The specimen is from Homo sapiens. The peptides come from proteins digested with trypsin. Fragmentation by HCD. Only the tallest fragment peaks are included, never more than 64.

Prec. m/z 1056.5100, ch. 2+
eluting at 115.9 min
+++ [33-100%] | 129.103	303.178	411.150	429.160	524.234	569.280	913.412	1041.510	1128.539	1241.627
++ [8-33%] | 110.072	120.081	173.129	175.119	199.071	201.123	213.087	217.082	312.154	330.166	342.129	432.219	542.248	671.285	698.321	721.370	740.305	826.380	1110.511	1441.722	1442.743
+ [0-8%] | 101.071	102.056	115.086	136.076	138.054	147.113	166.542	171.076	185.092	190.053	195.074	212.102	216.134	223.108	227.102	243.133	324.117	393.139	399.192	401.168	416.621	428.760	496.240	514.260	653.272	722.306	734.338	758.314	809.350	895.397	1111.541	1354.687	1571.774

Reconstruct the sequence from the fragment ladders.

The 2+ precursor at m/z 1056.5100 corresponds to a neutral mass of 2111.005 Da.

y ladder from the C-terminus, baseline water + proton = 19.018:
y1 175.119: +156.101 = R
y2 303.178: +128.059 = Q
y3 432.219: +129.041 = E
y4 569.280: +137.061 = H
y5 698.321: +129.041 = E
y6 826.380: +128.059 = Q
y7 913.412: +87.032 = S
y8 1041.510: +128.098 = K
y9 1128.539: +87.029 = S
y10 1241.627: +113.088 = L/I
From the final y ion to the whole peptide (MH+): 870.39 = residues not identified by this step

b series, reading in from the N-terminus, initial value a proton (1.007):
b2 213.087: +212.080 = a gap, perhaps D + P
b3 342.129: +129.042 = E
b4 429.160: +87.031 = S
b5 542.248: +113.088 = L/I
b6 671.285: +129.037 = E
b7 758.314: +87.029 = S

Given the precursor mass, the b ion at 758.314 and the y ion at 1241.627 break bonds that are 113.08 apart: L/I

So far the sequence reads [212.080]ESLESLLSKSQEHEQR, with masses in place of the unread parts. Mass does not tell L from I, so L stands for either.

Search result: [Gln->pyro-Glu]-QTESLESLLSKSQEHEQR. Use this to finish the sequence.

212.080 Da is [Gln->pyro-Glu]-QT, whose residues add up to 212.080.
Its calculated mass is 2111.013 Da, and the precursor gives 2111.005.

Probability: 99%
Matched peaks: 175.119 is y1, 303.178 is y2, 432.219 is y3, 569.280 is y4, 698.321 is y5, 826.380 is y6, 913.412 is y7, 1041.510 is y8, 1128.539 is y9, 1241.627 is y10, 1354.687 is y11, 1441.722 is y12, 721.370 is y12++, 213.087 is b2, 342.129 is b3, 429.160 is b4, 542.248 is b5, 671.285 is b6, 758.314 is b7, 809.350 is y6-NH3, 895.397 is y7-H2O, 1110.511 is y9-H2O, 195.074 is b2-H2O, 324.117 is b3-H2O, 411.150 is b4-H2O, 524.234 is b5-H2O, 653.272 is b6-H2O, 740.305 is b7-H2O, 185.092 is a2, 401.168 is a4, 173.129 is int(SL-CO), 199.071 is int(ES-H2O), 201.123 is int(SL), 216.134 is int(SK), 217.082 is int(ES), 243.133 is int(LE), 312.154 is int(ESL-H2O), 330.166 is int(ESL), 101.071 is immonium Q, 102.056 is immonium E, 110.072 is immonium H